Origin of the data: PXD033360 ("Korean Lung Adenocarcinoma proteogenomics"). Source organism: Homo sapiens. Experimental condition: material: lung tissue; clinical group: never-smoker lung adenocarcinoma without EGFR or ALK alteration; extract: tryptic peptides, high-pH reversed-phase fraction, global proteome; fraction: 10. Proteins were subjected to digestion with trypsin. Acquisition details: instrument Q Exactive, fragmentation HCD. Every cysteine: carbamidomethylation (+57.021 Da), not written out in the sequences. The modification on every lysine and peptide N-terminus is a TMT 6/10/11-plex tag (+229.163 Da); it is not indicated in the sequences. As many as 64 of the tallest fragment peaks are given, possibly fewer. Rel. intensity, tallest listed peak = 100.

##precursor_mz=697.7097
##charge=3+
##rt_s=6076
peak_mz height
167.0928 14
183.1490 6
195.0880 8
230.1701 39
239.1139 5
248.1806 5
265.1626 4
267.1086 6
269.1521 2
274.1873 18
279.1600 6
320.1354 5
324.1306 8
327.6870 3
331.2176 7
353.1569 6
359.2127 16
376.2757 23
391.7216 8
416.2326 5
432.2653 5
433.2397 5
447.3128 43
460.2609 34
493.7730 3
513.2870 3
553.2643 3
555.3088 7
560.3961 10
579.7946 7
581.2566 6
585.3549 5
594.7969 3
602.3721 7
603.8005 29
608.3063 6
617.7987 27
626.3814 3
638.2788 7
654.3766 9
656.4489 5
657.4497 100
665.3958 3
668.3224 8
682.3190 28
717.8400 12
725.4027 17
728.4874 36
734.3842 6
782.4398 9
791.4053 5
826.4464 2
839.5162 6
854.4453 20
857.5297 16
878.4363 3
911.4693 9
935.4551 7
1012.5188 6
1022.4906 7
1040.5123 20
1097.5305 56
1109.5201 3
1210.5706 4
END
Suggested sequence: ETPPAEGEGHEAPIAK (confidence 99%)
Modified residues: only the fixed ones | Precursor error: +1.1 ppm | Share of listed intensity explained: 73% | Backbone bonds with an ion: 13 of 15 | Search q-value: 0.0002 | From protein: SH3 and PX domain-containing protein 2A (SH3PXD2A, Q5TCZ1) | Residues: 360-375 | Taxon: Homo sapiens | Neutral mass: 2090.107 Da | Order not shown by the fragments: P3-A5
Annotation: y1 +K (376.2757), y2 +A (447.3128), y3 +I (560.3961), y4 +P (657.4497), y5 +A (728.4874), y6 +E (857.5297), b1 +E (359.2127), b2 +T (460.2609), b5 +PPA (725.4027), b6 +E (854.4453), b7 +G (911.4693), b8 +E (1040.5123), b9 +G (1097.5305), b10^2 +H (617.7987), b11^2 +E (682.3190), b12^2 +A (717.8400), y6-H2O (839.5162), b8-H2O (1022.4906), a1 (331.2176), a2 (432.2653), a6 (826.4464), a8 (1012.5188), int(GH-CO) (167.0928), int(GH) (195.0880), int(HE-CO) (239.1139), int(HE) (267.1086), int(EGH) (324.1306), int(PPAEGE) (581.2566), intact tag (230.1701)